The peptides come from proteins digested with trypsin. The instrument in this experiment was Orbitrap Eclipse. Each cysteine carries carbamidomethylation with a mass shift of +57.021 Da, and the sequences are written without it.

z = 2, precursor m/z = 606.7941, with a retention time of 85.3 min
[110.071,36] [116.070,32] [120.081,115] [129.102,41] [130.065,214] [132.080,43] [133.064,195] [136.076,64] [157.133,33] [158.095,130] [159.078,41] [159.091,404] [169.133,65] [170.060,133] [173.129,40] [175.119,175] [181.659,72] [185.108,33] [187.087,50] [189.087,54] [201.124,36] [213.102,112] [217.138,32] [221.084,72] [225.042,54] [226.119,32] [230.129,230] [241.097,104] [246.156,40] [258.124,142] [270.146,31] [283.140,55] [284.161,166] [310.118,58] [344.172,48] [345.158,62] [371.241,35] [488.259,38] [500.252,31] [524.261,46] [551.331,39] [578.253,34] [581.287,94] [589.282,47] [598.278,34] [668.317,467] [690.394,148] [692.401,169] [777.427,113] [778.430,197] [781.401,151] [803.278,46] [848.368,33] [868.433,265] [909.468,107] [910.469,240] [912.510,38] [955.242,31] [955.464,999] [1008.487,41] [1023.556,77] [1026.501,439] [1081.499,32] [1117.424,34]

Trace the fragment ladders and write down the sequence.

Precursor neutral mass is 1211.574 Da (m/z 606.7941, charge state 2+).

Take water plus a proton (19.018) as the start and read the y series from the C-terminus:
y1 175.119: +156.101 = R
y3 524.261: +349.142 = tentatively W + Y, order unknown
y4 581.287: +57.026 = G
y5 668.317: +87.030 = S
y6 781.401: +113.084 = L/I
y7 868.433: +87.032 = S
y8 955.464: +87.031 = S
y9 1026.501: +71.037 = A
Subtracting the last y ion from MH+: 186.08 = W

b series read N-terminus first; origin at a proton (1.007):
b2 258.124: +257.117 = tentatively A + W, or E + Q, order unknown
b3 345.158: +87.034 = S

From these steps alone: WASSLSG<gap 349.142>R. Leu and Ile weigh the same, so both are written L.

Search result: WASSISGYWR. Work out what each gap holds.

349.142 = YW (calculated 349.143)
The whole peptide comes to 1211.572 Da, against 1211.574 measured.

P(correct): 99%
Ions assigned:
ion	m/z
imm(Y)	136.076
y1-NH3	158.095
AS internal	159.078
imm(W)	159.091
SI-CO internal	173.129
y1	175.119
SI internal	201.124
a2	230.129
b2	258.124
y2-NH3	344.172
b3	345.158
y3	524.261
y4	581.287
prec-NH3++	598.278
y5	668.317
y6	781.401
y7	868.433
y8	955.464
y9-H2O	1008.487
y9	1026.501